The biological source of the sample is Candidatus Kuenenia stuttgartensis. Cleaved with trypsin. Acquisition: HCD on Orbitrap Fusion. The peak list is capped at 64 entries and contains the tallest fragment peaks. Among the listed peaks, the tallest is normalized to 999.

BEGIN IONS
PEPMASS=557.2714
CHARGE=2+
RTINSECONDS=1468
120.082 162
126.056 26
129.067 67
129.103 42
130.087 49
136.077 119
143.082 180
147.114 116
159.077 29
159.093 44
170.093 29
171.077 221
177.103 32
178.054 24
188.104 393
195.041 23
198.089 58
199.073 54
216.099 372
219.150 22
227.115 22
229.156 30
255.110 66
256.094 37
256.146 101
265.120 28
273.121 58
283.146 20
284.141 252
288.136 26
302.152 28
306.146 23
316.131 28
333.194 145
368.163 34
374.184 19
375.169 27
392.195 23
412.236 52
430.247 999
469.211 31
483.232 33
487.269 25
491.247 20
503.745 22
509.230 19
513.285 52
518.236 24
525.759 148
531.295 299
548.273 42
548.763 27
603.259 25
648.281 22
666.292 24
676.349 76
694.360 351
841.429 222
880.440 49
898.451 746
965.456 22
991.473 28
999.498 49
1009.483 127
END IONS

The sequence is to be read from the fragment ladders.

The precursor's neutral mass is 1112.528 Da, given m/z 557.2714 and charge 2+.

In the y series, reading runs from the C-terminus and begins at water plus a proton (19.018):
y1 147.114: +128.096 = K
y2 333.194: +186.080 = W
y3 430.247: +97.053 = P
y4 531.295: +101.048 = T
y5 694.360: +163.065 = Y
y6 841.429: +147.069 = F
y7 898.451: +57.022 = G
y8 999.498: +101.047 = T
Remainder from the last y ion to MH+: 114.04 = N

b ladder, starting at 1.007 for a proton, read from the N-terminus:
b2 216.099: +215.092 = a gap that fits N + T, or Q + S (order open)
b3 273.121: +57.022 = G

With a calculated mass of 1112.529 Da, NTGFYTPWK is the matched peptide.

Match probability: 99%
Matched peaks: 147.114 is y1+ +K; 333.194 is y2+ +W; 430.247 is y3+ +P; 531.295 is y4+ +T; 694.360 is y5+ +Y; 841.429 is y6+ +F; 898.451 is y7+ +G; 999.498 is y8+ +T; 216.099 is b2+ +NT; 273.121 is b3+ +G; 129.103 is y1-H2O+; 130.087 is y1-NH3+; 412.236 is y3-H2O+; 513.285 is y4-H2O+; 676.349 is y5-H2O+; 880.440 is y7-H2O+; 491.247 is y8-H2O++; 198.089 is b2-H2O+; 199.073 is b2-NH3+; 255.110 is b3-H2O+; 256.094 is b3-NH3+; 666.292 is b6-H2O+; 188.104 is a2+; 548.273 is precursor-H2O++; 548.763 is precursor-NH3++; 159.077 is TG internal; 256.146 is PW-CO internal; 265.120 is YT internal; 284.141 is PW internal; 288.136 is TGF-H2O internal; 306.146 is TGF internal; 368.163 is GFY internal; 469.211 is TGFY internal; 120.082 is imm(F); 136.077 is imm(Y); 159.093 is imm(W)